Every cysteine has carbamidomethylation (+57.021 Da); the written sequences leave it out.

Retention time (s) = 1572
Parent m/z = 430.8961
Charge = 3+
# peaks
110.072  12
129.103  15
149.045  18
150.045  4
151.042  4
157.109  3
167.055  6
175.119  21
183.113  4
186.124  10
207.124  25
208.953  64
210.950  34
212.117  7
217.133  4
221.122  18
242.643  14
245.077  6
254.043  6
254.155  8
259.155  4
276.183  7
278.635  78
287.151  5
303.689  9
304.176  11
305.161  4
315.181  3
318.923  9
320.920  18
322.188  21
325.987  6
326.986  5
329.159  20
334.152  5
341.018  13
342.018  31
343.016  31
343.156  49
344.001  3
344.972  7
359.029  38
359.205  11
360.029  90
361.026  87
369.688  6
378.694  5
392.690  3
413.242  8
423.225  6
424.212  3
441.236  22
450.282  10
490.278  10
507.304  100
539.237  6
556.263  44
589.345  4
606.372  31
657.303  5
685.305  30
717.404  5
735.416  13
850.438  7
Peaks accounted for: {"175.119": "y1", "322.188": "y2", "450.282": "y3", "507.304": "y4", "254.155": "y4^2+", "606.372": "y5", "303.689": "y5^2+", "735.416": "y6", "850.438": "y7", "304.176": "b2", "441.236": "b3", "221.122": "b3^2+", "556.263": "b4", "278.635": "b4^2+", "685.305": "b5", "343.156": "b5^2+", "392.690": "b6^2+", "157.109": "y1-H2O", "305.161": "y2-NH3", "217.133": "y3-NH3^2+", "490.278": "y4-NH3", "589.345": "y5-NH3", "717.404": "y6-H2O", "359.205": "y6-H2O^2+", "287.151": "b2-NH3", "423.225": "b3-H2O", "424.212": "b3-NH3", "212.117": "b3-H2O^2+", "539.237": "b4-NH3", "334.152": "b5-H2O^2+", "276.183": "a2", "413.242": "a3", "186.124": "int GK", "245.077": "int DE", "110.072": "imm(H)"}
Suggested sequence: RFHDEVGKFR
Probability: 0.70
Other candidates: RFHN(deam)EVGKFR (0.20)
The evidence is split between these peptides.
Precursor neutral mass: 1289.666 Da

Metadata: The sample derives from Homo sapiens. The digestion used trypsin. Frag. method: HCD.